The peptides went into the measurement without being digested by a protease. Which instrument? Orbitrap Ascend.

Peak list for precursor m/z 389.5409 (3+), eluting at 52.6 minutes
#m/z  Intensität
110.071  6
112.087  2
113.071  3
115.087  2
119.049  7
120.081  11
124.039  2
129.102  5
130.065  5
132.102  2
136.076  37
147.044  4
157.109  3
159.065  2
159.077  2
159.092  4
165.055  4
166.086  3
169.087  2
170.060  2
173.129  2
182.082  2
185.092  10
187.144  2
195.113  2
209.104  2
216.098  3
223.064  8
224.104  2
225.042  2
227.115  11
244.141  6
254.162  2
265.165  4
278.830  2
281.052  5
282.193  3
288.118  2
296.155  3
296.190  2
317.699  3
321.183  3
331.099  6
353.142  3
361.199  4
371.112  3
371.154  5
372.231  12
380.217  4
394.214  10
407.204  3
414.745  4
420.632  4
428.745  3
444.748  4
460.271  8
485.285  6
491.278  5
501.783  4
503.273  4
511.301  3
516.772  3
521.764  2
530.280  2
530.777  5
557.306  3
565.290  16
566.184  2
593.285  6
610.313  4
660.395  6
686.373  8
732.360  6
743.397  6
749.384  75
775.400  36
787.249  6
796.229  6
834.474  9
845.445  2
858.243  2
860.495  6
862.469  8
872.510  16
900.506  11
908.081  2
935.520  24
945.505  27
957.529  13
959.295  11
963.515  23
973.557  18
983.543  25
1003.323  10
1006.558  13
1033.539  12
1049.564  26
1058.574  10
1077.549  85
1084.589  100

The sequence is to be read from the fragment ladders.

The precursor, m/z 389.5409 with charge state 3+, has neutral mass 1165.601 Da.

We read the b series from the N-terminus, starting from a proton (1.007):
b2 244.141: +243.134 = a gap consistent with D + K, or R + S
b3 407.204: +163.063 = Y
b4 593.285: +186.081 = W
b5 749.384: +156.099 = R
b6 862.469: +113.085 = L/I
b7 963.515: +101.046 = T
b8 1077.549: +114.034 = N
Beyond the last b ion, up to the whole peptide (MH+, less water): 71.05 = A

Putting the steps together: <243.134>YWRLTNA. This is not a full sequence. Any L could be I.

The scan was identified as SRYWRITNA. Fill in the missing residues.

SR weighs 243.133, for the gap of 243.134.
Its calculated mass is 1165.599 Da, and the precursor gives 1165.601.

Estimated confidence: very high, 99%
Peak annotations:
- 1077.549: b8
- 749.384: b5
- 136.076: Y immonium
- 945.505: b7-H2O
- 1049.564: a8
- 935.520: a7
- 963.515: b7
- 565.290: a4
- 227.115: b2-NH3
- 834.474: a6
- 862.469: b6
- 485.285: internal RITN
- 732.360: b5-NH3
- 244.141: b2
- 593.285: b4
- 159.092: W immonium
- 407.204: b3
- 557.306: y5-NH3
- 845.445: b6-NH3
- 288.118: y3-NH3
- 530.280: b8-H2O²⁺
- 112.087: R-NH3 immonium